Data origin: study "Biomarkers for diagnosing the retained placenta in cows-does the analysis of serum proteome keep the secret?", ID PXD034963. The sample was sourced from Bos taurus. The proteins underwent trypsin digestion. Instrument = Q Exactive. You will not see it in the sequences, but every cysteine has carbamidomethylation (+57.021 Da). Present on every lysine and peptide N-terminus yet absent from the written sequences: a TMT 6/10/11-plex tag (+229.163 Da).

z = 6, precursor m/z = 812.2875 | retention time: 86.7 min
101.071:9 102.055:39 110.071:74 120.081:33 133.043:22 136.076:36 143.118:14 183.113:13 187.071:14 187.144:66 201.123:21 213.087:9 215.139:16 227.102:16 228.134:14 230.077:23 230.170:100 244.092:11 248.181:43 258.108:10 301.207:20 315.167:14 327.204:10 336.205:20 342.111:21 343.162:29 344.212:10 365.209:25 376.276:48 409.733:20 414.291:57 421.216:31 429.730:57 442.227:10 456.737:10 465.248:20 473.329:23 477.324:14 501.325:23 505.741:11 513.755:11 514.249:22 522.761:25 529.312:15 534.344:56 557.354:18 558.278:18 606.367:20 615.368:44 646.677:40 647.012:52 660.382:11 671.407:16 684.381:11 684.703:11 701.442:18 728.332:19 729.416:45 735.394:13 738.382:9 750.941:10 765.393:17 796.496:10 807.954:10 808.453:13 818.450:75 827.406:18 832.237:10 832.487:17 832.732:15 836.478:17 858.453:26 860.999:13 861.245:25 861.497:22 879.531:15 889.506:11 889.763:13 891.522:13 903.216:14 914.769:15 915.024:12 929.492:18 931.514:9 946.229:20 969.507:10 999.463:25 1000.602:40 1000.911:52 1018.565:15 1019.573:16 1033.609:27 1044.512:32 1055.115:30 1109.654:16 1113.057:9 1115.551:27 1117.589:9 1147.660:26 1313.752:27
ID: AISNNEADAVTLDGGLVYEAGLKPNNLKPVVAEFHGTK
Chance of being right: 99%
Not ruled out: -
Mods: only the fixed ones | Calculated monoisotopic mass: 4867.6895 Da | Bond coverage: 22 of 37 | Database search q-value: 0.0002 | Protein: Serotransferrin (TF, Q29443) | Protein positions: 69-106
Marked peaks: 102.06 [immonium E] | 110.07 [immonium H] | 120.08 [immonium F] | 136.08 [immonium Y] | 228.13 [internal GGL] | 230.08 [internal DGG] | 230.17 [whole tag] | 258.11 [internal ADA] | 301.21 [b1] | 315.17 [internal ISN] | 327.20 [y4-H2O(2+)] | 336.21 [y4(2+)] | 343.16 [internal LDGG] | 376.28 [y1] | 409.73 [y5(2+)] | 414.29 [b2] | 465.25 [y6-H2O(2+)] | 473.33 [a3] | 477.32 [y2] | 501.33 [b3] | 534.34 [y3] | 615.37 [b4] | 671.41 [y4] | 729.42 [b5] | 858.45 [b6] | 879.53 [y18(3+)] | 903.22 [y19(3+)] | 929.49 [b7] | 946.23 [y20(3+)] | 1018.57 [y7] | 1019.57 [y7 iso1] | 1033.61 [y22(3+)] | 1044.51 [b8] | 1055.12 [y15(2+)] | 1115.55 [b9] | 1147.66 [y26(3+)] | 1313.75 [y10]